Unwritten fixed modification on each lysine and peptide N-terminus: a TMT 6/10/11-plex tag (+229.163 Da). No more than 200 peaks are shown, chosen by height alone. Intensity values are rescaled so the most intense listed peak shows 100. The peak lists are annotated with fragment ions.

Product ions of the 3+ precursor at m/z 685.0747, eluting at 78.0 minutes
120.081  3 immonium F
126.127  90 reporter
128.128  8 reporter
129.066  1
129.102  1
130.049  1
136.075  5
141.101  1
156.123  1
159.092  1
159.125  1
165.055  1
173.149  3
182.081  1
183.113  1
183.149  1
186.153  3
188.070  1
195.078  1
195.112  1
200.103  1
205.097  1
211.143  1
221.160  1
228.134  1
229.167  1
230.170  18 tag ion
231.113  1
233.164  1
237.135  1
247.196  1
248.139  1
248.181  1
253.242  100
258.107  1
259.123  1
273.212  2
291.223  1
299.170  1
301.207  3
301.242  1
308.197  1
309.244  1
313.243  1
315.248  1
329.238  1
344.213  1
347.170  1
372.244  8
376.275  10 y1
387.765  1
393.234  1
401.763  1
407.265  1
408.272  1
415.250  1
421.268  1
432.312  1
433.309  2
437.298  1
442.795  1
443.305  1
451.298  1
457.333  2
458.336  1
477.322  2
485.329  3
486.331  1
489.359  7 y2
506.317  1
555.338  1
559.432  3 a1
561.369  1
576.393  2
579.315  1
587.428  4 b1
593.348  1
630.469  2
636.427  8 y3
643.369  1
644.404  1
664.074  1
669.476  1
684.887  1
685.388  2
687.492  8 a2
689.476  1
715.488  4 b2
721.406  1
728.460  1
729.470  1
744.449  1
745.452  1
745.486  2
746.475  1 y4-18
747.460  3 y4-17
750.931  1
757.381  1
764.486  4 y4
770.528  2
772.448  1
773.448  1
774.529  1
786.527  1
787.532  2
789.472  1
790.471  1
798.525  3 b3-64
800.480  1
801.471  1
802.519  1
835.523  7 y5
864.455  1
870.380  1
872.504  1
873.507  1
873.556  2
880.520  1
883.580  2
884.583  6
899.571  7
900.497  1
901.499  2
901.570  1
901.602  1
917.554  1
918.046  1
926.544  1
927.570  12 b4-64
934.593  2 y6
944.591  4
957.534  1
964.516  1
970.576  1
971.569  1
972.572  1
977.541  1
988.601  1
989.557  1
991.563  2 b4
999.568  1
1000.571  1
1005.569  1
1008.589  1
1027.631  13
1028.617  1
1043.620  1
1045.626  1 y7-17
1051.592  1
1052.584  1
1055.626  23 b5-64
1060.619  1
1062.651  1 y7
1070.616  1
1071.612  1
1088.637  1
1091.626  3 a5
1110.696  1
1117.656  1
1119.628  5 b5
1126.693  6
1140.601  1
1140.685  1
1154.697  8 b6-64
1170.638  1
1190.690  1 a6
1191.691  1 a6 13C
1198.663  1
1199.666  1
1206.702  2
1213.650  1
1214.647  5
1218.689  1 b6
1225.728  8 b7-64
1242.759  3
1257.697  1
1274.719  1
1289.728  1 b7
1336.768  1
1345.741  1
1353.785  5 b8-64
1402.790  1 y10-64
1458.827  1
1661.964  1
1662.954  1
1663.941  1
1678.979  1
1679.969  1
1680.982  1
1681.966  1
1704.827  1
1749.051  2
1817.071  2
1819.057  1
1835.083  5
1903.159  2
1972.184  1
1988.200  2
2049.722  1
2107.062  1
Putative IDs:
- KQM(+15.99)EQVAQFLK: 0.99
PTMs: oxidation on M3
Molecular formula: C84[13C]12H160N19[15N]3O24S
Calculated mass: 2052.2010 Da
Precursor error: +0.6 ppm
Share of listed intensity explained: 47%
Bond coverage: 9 of 10
Precursor neutral mass: 2052.202 Da
Peptide ends: one end was not made by the enzyme

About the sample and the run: The sample is from Homo sapiens. CHAPS lysis, W6/32 anti-HLA class I immunoprecipitation of MHC I peptides, TMT labeling (TMT6plex cell lines, TMT10plex tissues), C18 desalting; nanoLC C18 106-min gradient, Orbitrap Exploris 480 positive mode DDA top20. Experimental condition: material: colon tissue (tumor and matched normal adjacent tissue); clinical group: colorectal cancer patient; extract: MHC class I immunoprecipitation (W6/32); tmt channels: normal adjacent tissue (126) and tumor (127N). Proteins were cut into peptides with trypsin. What were the spectra measured on? Orbitrap Exploris 480.